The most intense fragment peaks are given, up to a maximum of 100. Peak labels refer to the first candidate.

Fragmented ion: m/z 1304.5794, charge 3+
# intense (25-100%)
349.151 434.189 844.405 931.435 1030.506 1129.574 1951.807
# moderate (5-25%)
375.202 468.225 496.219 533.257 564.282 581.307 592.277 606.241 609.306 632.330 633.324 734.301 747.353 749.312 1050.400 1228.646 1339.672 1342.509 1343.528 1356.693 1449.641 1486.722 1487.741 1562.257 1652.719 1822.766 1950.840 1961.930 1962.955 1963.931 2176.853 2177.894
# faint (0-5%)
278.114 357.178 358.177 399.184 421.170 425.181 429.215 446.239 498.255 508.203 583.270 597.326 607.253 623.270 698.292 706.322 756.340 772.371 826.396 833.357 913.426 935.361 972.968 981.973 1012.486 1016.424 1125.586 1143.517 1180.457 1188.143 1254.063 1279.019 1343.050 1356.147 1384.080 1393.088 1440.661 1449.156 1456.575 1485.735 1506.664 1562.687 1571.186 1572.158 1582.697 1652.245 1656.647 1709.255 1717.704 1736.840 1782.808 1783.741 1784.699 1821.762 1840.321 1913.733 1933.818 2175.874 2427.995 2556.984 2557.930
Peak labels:
y4	434.189
y5 +V	533.257
y6 +V	632.330
y7 +D	747.353
y8 +P	844.405
y9 +S	931.435
y10 +V	1030.506
y11 +V	1129.574
y12 +V	1228.646
y13 +Q	1356.693
y14 +E	1485.735
y18	1961.930
b3 +AYN	349.151
b4 +F	496.219
b5 +L	609.306
b6 +Y	772.371
b8 +ED	1016.424
b15	1821.762
y8-18	826.396
y9-18	913.426
y10-18	1012.486
y13-17	1339.672
y18-17(2+)	972.968
b5-17	592.277
a4	468.225
a5	581.307
internal YN	278.114
internal EQV	357.178
internal NFL	375.202
internal YEQ	421.170
internal YNF	425.181
internal SYEQ	508.203
internal PDVVGD	583.270
internal PESYE	606.241
internal PESYEQ	734.301
Proposed peptide: AYNFLYEDGEGFHFMEPESYEQVVVSPDVVGDDK 0.99
Calculated mass: 3910.7196 Da | Mass error: -0.8 ppm | Backbone bonds with an ion: 18 of 33 | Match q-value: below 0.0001 | Protein's organism: Paracoccus denitrificans | Neutral mass: 3910.716 Da | Residues whose order the peaks leave open: A1-N3, E7-D8, G9-M15, P17-Y20, G31-K34

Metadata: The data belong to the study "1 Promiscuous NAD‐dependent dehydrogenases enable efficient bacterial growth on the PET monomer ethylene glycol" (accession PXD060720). Biological source: Paracoccus denitrificans SD1. Sample details: material: cells. The digestion used trypsin. Recorded with HCD fragmentation (instrument: Orbitrap Exploris 480).